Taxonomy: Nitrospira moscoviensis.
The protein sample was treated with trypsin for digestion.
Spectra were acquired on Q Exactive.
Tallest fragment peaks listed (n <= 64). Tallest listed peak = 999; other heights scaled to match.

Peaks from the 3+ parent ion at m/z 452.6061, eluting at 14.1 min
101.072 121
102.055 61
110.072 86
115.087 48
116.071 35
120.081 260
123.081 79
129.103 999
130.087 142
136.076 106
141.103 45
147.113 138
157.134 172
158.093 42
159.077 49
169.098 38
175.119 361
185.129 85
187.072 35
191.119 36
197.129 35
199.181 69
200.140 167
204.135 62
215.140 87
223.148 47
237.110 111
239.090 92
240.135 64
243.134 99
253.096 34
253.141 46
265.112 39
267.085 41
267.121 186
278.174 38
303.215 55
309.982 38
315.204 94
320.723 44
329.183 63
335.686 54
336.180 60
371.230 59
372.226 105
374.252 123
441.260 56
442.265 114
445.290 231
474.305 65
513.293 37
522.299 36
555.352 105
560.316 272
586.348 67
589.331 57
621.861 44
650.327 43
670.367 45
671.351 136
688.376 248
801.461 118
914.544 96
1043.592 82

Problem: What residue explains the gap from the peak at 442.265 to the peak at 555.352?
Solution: Subtraction gives 113.087, which matches the residue mass of leucine or isoleucine (L/I) (113.084).

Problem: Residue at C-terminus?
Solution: It is arginine (R).

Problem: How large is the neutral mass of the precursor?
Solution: The value is 1354.796 Da, the product of (m/z − 1.00728) and 3.

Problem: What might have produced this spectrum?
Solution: IAKELIQDAAKR
Assignment confidence: confident, 99%
Other contenders: -

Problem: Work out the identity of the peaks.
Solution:
mz,ion
175.12,y1
303.22,y2
374.25,y3
445.29,y4
223.15,y4²⁺
560.32,y5
688.38,y6
801.46,y7
914.54,y8
1043.59,y9
522.30,y9²⁺
586.35,y10²⁺
621.86,y11²⁺
185.13,b2
442.27,b4
555.35,b5
158.09,y1-NH3
670.37,y6-H2O
671.35,y6-NH3
335.69,y6-H2O²⁺
336.18,y6-NH3²⁺
513.29,y9-H2O²⁺
157.13,a2
329.18,internal AKE
371.23,internal KEL
101.07,immonium Q
102.06,immonium E

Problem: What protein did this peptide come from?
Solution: Lipoprotein (NITMOv2_1444, A0A0K2GA76), residues 122 to 133.

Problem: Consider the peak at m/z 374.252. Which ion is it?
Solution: It is y3 at m/z 374.252: the last 3 residues (AKR), charge 1+.

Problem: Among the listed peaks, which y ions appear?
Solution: y1, y2, y3, y4, y5, y6, y7, y8, y9, y10 and y11.